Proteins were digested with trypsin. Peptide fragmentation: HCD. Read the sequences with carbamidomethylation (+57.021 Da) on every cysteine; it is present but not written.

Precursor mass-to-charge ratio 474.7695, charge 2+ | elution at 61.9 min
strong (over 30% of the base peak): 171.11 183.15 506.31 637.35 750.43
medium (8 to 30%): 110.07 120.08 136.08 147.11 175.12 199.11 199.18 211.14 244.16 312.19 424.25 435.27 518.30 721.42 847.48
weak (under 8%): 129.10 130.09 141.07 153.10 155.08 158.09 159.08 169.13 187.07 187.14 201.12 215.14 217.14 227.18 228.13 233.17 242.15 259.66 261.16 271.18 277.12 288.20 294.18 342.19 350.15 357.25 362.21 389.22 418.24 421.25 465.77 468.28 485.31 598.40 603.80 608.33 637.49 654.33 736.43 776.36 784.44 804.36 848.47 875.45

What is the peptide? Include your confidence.
* TPLMAFLR [99%]

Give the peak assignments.
120.08 imm(F)
158.09 y(1)-NH3+
171.11 a(2)+
175.12 y(1)+
183.15 internal-PL-CO
199.11 b(2)+
211.14 internal-PL
233.17 internal-FL-CO
261.16 internal-FL
271.18 y(2)-NH3+
288.20 y(2)+
294.18 b(3)-H2O+
312.19 b(3)+
342.19 internal-PLM
350.15 internal-MAF
418.24 y(3)-NH3+
424.25 y(7)++
435.27 y(3)+
465.77 precursor-H2O++
506.31 y(4)+
637.35 y(5)+
750.43 y(6)+
847.48 y(7)+